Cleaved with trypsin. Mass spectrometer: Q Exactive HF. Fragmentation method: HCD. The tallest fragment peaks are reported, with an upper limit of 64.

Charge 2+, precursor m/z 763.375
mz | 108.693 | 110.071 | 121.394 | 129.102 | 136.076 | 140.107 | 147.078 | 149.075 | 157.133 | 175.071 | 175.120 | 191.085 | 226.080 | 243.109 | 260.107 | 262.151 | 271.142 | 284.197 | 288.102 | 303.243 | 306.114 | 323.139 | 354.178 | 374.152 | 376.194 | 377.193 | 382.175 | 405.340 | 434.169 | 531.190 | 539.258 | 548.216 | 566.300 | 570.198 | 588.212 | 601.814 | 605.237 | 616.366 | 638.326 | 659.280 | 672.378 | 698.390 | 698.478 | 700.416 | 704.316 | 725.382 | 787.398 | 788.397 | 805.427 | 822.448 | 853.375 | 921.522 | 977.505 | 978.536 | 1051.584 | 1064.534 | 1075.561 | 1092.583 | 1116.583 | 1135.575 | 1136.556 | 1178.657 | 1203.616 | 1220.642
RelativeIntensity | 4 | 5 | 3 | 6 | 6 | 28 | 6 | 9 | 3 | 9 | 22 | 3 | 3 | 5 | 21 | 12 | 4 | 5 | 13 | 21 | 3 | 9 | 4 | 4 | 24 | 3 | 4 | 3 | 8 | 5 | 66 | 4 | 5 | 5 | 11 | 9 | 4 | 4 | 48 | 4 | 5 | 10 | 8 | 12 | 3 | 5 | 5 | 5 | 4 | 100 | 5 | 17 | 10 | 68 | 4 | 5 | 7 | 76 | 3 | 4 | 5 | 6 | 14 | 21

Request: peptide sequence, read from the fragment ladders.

The neutral mass calculated from the precursor m/z 763.375 and charge 2+ is 1524.735 Da.

Here is the y series, read from the C-terminus and starting from water plus a proton (19.018):
y1 175.120: +156.102 = R
y2 262.151: +87.031 = S
y3 376.194: +114.043 = N
y4 539.258: +163.064 = Y
y5 638.326: +99.068 = V
y? 822.448: +184.122 = a gap that fits A + L/I (order open)
y? 921.522: +99.074 = V
y? 978.536: +57.014 = G
y? 1092.583: +114.047 = N
y? 1220.642: +128.059 = Q
Gap from the last y ion to MH+: 305.10 = a gap of unknown composition

The b ladder begins at 1.007 (a proton) and is read from the N-terminus:
b2 175.071: +174.064 = a gap that fits A + C, or S + S (order open)
b3 306.114: +131.043 = M
b4 434.169: +128.055 = Q
b5 548.216: +114.047 = N
b6 605.237: +57.021 = G

Partial sequence: <gap 174.064>MQNGV<gap 184.122>VYNSR.

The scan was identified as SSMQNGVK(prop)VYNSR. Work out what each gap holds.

SS accounts for the 174.064 gap (calc. 174.064).
K(prop) accounts for the 184.122 gap (calc. 184.121).
Total: 1524.735 Da calculated, 1524.735 Da from the precursor.

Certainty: highly likely
Ions assigned: y1 = 175.120; y2 = 262.151; y3 = 376.194; y4 = 539.258; y5 = 638.326; y6 = 822.448; y7 = 921.522; y8 = 978.536; y9 = 1092.583; y10 = 1220.642; b2 = 175.071; b3 = 306.114; b4 = 434.169; b5 = 548.216; b6 = 605.237; y6-NH3 = 805.427; y9-NH3 = 1075.561; y10-NH3 = 1203.616; y10-H2O(2+) = 601.814; b3-H2O = 288.102; b5-NH3 = 531.190; b6-NH3 = 588.212; a2 = 147.078; internal QN = 243.109; internal MQ = 260.107; internal NGV = 271.142; internal VK(prop) = 284.197; internal MQN = 374.152; imm Y = 136.076